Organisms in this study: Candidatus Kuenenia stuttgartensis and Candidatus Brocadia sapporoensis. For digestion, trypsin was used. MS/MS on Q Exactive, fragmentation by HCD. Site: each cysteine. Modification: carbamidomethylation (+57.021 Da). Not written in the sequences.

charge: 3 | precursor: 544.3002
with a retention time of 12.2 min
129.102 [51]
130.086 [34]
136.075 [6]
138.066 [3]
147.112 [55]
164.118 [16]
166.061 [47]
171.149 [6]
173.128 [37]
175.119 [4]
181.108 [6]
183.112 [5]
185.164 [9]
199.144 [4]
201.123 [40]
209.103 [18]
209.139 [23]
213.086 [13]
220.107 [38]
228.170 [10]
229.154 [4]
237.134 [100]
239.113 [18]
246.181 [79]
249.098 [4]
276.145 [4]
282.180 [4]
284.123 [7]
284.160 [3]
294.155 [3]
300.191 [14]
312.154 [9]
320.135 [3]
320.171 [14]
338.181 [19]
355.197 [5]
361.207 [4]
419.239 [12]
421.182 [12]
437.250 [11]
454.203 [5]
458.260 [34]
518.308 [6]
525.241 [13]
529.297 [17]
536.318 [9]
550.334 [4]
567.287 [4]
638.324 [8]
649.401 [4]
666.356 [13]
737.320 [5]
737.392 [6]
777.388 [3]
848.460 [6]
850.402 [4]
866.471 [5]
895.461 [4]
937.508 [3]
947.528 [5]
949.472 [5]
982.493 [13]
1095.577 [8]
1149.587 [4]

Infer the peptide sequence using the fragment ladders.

The precursor sits at m/z 544.3002 with charge 3+, so the neutral mass is 1629.879 Da.

y series, C-terminal residue first, counted from water plus a proton (19.018):
y1 147.112: +128.094 = K
y2 246.181: +99.069 = V
y3 361.207: +115.026 = D
y4 458.260: +97.053 = P
y5 529.297: +71.037 = A
y6 666.356: +137.059 = H
y8 895.461: +229.105 = tentatively Q + T, order unknown
y9 982.493: +87.032 = S
y10 1095.577: +113.084 = L/I
Difference between MH+ and the last y ion: 535.31 = a stretch that the mass alone does not identify

b series, N-terminal end first, starting from the mass of a proton (1.007):
b2 237.134: +236.127 = tentatively H + V, order unknown
b3 338.181: +101.047 = T
b4 437.250: +99.069 = V
b5 536.318: +99.068 = V
b6 649.401: +113.083 = L/I

Partial sequence: {236.127}TVVLS{229.105}HAPDVK. L is written for L/I.

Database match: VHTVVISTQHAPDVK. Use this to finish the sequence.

236.127 Da is VH, whose residues add up to 236.127.
229.105 Da is TQ, whose residues add up to 229.106.
The peptide's calculated mass is 1629.884 Da.

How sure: 0.99
Fragment ions: 129.102 (y1-H2O+); 130.086 (y1-NH3+); 147.112 (y1+); 171.149 (int. VV-CO); 173.128 (int. TV-CO); 181.108 (y3++); 183.112 (int. TV-H2O); 199.144 (int. VV); 201.123 (int. TV); 209.103 (int. HA); 209.139 (a2+); 213.086 (int. PD); 228.170 (y2-H2O+); 229.154 (y2-NH3+); 237.134 (b2+); 239.113 (int. HT); 246.181 (y2+); 282.180 (int. TVV-H2O); 284.123 (int. APD); 300.191 (int. TVV); 312.154 (int. PDV); 320.171 (b3-H2O+); 338.181 (b3+); 361.207 (y3+); 421.182 (int. HAPD); 437.250 (b4+); 454.203 (int. STQH); 458.260 (y4+); 518.308 (b5-H2O+); 529.297 (y5+); 536.318 (b5+); 649.401 (b6+); 666.356 (y6+); 777.388 (y7-NH3+); 895.461 (y8+); 947.528 (b9-H2O+); 982.493 (y9+); 1095.577 (y10+)